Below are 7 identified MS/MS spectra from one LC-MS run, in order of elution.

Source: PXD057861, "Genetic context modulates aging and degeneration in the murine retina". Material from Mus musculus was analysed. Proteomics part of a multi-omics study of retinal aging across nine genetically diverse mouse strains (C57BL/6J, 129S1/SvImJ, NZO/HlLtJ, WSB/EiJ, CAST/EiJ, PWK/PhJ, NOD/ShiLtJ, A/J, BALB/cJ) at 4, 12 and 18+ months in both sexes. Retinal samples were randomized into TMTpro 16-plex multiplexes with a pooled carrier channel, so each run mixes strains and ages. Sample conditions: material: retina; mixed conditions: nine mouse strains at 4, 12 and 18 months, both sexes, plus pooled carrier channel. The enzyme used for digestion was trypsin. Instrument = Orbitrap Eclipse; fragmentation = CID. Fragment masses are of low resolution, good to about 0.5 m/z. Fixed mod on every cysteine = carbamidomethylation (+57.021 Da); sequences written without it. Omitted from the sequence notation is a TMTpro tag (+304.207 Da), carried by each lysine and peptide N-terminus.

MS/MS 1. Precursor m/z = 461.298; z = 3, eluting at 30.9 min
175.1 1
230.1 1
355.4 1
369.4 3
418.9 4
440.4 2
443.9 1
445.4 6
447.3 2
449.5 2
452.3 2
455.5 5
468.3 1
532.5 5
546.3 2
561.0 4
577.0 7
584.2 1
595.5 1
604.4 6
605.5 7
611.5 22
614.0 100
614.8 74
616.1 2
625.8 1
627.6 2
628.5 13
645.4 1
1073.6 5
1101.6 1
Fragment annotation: 369.4 = b1²⁺, 418.9 = b2²⁺, 447.3 = y4, 455.5 = parent-H2O³⁺, 532.5 = b4²⁺, 546.3 = y5, 561.0 = b5²⁺, 604.4 = b6²⁺, 628.5 = y6-NH3, 645.4 = y6
Best candidate: KVVQGSR - probable, 90%
Calculated monoisotopic mass: 1380.8698 Da
Bond coverage: 6 of 6
Protein match: Retinal guanylyl cyclase 1 (Gucy2e, P52785)
Precursor neutral mass: 1380.872 Da
Order not shown by the fragments: none

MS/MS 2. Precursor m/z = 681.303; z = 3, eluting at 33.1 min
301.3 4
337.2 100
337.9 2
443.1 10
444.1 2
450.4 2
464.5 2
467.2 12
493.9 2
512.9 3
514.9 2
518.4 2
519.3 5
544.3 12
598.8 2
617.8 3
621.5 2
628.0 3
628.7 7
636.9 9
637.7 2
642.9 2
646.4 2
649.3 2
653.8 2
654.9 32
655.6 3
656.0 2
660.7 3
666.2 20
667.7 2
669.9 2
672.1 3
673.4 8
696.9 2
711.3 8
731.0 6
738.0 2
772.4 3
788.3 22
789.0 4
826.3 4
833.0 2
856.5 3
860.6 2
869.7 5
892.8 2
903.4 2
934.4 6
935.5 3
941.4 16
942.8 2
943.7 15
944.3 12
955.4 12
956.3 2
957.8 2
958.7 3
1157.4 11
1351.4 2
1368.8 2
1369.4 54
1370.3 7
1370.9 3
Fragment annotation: 337.2 = b3²⁺, 443.1 = b5²⁺, 467.2 = y3, 544.3 = b7²⁺, 636.9 = y10²⁺, 666.2 = b9²⁺, 673.4 = b3, 711.3 = y5, 731.0 = b10²⁺, 788.3 = b11²⁺, 826.3 = y6, 934.4 = b13²⁺, 955.4 = y7, 956.3 = y7 isotope, 1157.4 = y9, 1369.4 = y11, 1370.3 = y11 isotope
Best candidate: RPDPDSDEDEDYER - confident, 99%
Calculated monoisotopic mass: 2040.8833 Da
Bond coverage: 9 of 13
Protein match: Splicing factor 45 (Rbm17, Q8JZX4)
Precursor neutral mass: 2040.887 Da
Order not shown by the fragments: R1-D3, S6-D7, Y12-E13

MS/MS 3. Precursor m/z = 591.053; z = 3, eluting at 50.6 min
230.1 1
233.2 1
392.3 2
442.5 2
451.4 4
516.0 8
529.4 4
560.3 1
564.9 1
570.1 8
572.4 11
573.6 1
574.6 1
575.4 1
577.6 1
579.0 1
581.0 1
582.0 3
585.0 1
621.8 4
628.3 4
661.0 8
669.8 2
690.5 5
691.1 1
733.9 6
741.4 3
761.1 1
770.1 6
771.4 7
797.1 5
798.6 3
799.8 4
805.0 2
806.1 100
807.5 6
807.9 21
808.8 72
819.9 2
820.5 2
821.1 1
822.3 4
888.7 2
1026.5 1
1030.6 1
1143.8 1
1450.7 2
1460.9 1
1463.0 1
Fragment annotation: 392.3 = b1, 451.4 = y1, 516.0 = y3²⁺, 529.4 = b2, 572.4 = y4²⁺, 621.8 = y5²⁺, 628.3 = b3, 661.0 = b6²⁺, 690.5 = y6²⁺, 741.4 = b4, 888.7 = b5, 1143.8 = y4
Best candidate: SHVIFKK - probable, 90%
Calculated monoisotopic mass: 1770.1338 Da
Bond coverage: 6 of 6
Protein match: S-arrestin (Sag, P20443)
Precursor neutral mass: 1770.137 Da
Order not shown by the fragments: none

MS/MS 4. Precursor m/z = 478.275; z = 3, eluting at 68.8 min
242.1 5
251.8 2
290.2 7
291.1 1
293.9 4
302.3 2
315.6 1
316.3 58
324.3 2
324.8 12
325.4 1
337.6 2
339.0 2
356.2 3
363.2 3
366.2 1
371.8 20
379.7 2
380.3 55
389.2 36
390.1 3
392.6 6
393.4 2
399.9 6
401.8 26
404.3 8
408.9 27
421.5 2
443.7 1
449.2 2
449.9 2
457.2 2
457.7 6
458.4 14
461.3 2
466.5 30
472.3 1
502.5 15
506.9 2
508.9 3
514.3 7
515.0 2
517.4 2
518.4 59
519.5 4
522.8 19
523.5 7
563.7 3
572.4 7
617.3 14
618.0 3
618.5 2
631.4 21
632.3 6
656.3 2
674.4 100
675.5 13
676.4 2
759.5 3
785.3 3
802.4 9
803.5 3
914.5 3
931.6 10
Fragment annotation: 290.2 = y2, 316.3 = b3²⁺, 380.3 = b4²⁺, 389.2 = y3, 390.1 = y3 isotope, 401.8 = y7²⁺, 404.3 = b1, 408.9 = b5²⁺, 458.4 = y8²⁺, 466.5 = b6²⁺, 502.5 = y4, 518.4 = b2, 519.5 = b2 isotope, 522.8 = b7²⁺, 572.4 = b8²⁺, 617.3 = y5, 631.4 = b3, 632.3 = b3 isotope, 656.3 = y6-H2O, 674.4 = y6, 675.5 = y6 isotope, 759.5 = b4, 802.4 = y7, 803.5 = y7 isotope, 914.5 = b6-NH3, 931.6 = b6
Best candidate: VNLQGDIVDR - confident, 99%
Calculated monoisotopic mass: 1431.8006 Da
Bond coverage: 8 of 9
Protein match: Alpha-adducin (Add1, Q9QYC0)
Precursor neutral mass: 1431.803 Da
Order not shown by the fragments: D9-R10

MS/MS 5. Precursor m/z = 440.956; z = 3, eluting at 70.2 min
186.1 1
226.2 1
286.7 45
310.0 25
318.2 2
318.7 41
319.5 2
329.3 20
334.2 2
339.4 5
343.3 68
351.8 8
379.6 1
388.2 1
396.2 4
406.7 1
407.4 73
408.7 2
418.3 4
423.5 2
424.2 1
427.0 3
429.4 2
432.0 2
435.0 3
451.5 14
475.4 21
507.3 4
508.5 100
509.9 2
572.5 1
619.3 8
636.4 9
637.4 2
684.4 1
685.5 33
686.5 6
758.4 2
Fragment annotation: 286.7 = b3²⁺, 318.7 = y3²⁺, 343.3 = b4²⁺, 407.4 = b5²⁺, 418.3 = b1, 427.0 = b6-H2O²⁺, 435.0 = parent-H2O³⁺, 451.5 = y1, 475.4 = b2, 508.5 = y2, 619.3 = y3-NH3, 636.4 = y3, 637.4 = y3 isotope, 685.5 = b4, 686.5 = b4 isotope
Best candidate: LGPLQGK - confident, 99%
Calculated monoisotopic mass: 1319.8422 Da
Bond coverage: 6 of 6
Protein match: Protein unc-119 homolog A (Unc119, Q9Z2R6)
Precursor neutral mass: 1319.846 Da
Order not shown by the fragments: none

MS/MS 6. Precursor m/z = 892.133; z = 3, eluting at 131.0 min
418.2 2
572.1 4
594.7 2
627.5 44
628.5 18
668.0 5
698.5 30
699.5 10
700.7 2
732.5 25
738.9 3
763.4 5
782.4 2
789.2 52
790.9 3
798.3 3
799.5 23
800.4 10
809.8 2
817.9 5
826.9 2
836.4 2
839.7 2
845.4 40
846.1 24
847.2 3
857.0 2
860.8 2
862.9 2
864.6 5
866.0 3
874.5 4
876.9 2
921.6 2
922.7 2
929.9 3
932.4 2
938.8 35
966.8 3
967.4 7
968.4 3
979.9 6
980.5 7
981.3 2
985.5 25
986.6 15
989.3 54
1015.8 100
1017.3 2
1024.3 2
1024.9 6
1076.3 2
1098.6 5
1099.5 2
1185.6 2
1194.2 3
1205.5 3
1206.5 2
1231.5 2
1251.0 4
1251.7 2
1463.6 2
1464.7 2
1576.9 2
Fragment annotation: 418.2 = b1, 627.5 = y5, 628.5 = y5 isotope, 698.5 = y6, 699.5 = y6 isotope, 732.5 = b10²⁺, 763.4 = b4, 782.4 = y7-NH3, 789.2 = b11²⁺, 790.9 = y13-H2O²⁺, 799.5 = y7, 800.4 = y7 isotope, 845.4 = b12²⁺, 874.5 = b5-H2O, 938.8 = b13²⁺, 967.4 = y8-H2O, 985.5 = y8, 986.6 = y8 isotope, 989.3 = b6 or b14²⁺, 1015.8 = b15-H2O²⁺, 1098.6 = y9, 1099.5 = y9 isotope, 1194.2 = b18²⁺, 1205.5 = b8, 1206.5 = b8 isotope, 1463.6 = b10, 1464.7 = b10 isotope, 1576.9 = b11
Best candidate: LSEEEPSEEELLWTAPELLR - confident, 99%
Calculated monoisotopic mass: 2673.3710 Da
Bond coverage: 10 of 19
Protein match: Retinal guanylyl cyclase 2 (Gucy2f, Q5SDA5)
Precursor neutral mass: 2673.377 Da
Order not shown by the fragments: S2-E4, E5-E8, P16-L18, L19-R20

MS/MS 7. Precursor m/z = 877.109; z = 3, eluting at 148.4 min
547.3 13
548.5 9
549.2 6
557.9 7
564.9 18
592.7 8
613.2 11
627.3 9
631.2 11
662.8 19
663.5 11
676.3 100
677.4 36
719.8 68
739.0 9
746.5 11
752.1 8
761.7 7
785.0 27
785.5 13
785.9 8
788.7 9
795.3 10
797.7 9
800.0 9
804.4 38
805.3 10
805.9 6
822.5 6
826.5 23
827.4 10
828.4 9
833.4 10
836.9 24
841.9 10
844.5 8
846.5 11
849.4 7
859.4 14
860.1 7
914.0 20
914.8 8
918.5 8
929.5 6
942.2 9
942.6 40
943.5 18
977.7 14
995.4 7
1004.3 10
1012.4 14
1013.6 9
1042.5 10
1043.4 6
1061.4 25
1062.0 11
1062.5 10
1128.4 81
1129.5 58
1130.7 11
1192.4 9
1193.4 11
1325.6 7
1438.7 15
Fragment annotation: 676.3 = y6, 677.4 = y6 isotope, 785.0 = b10²⁺, 804.4 = y7, 805.3 = y7 isotope, 844.5 = y15²⁺, 942.6 = y17-H2O²⁺ or b5, 977.7 = b14²⁺, 1004.3 = y9, 1061.4 = y10, 1128.4 = b6, 1129.5 = b6 isotope, 1192.4 = y11
Best candidate: EFFDVWPVLMGEAQPYSGPR - probable, 90%
Calculated monoisotopic mass: 2628.3007 Da
Bond coverage: 7 of 19
Protein match: Rod cGMP-specific 3',5'-cyclic phosphodiesterase subunit beta (Pde6b, P23440)
Precursor neutral mass: 2628.305 Da
Order not shown by the fragments: E1-V5, P7-L9, E12-A13, P15-R20